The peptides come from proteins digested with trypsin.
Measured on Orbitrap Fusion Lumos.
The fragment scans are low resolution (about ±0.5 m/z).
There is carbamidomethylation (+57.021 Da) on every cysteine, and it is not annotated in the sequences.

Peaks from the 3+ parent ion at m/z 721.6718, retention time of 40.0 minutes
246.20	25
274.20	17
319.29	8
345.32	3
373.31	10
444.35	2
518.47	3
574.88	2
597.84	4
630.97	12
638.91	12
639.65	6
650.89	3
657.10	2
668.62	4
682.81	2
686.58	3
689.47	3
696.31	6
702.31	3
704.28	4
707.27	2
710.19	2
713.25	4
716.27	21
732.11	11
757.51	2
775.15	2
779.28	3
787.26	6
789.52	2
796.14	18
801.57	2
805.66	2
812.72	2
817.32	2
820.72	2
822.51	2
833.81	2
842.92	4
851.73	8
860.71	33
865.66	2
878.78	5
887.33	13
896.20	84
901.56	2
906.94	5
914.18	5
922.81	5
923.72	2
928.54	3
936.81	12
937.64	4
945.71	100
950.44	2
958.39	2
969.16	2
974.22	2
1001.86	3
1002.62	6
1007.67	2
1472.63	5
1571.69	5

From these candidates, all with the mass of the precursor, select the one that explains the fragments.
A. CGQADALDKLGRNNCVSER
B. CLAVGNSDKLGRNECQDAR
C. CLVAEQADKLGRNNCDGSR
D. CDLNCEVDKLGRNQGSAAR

CLVAEQADKLGRNNCDGSR (C).

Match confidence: 99%
Marked peaks: y3 = 319.29, y7 = 822.51, y9++ = 518.47, y10++ = 574.88, y11++ = 638.91, y12++ = 696.31, y13++ = 732.11, y14++ = 796.14, y15++ = 860.71, y16++ = 896.20, y17++ = 945.71, y17+++ = 630.97, b2 = 274.20, b3 = 373.31, b4 = 444.35, b15++ = 865.66, y17-H2O++ = 936.81, b16-H2O++ = 914.18, a2 = 246.20, a3 = 345.32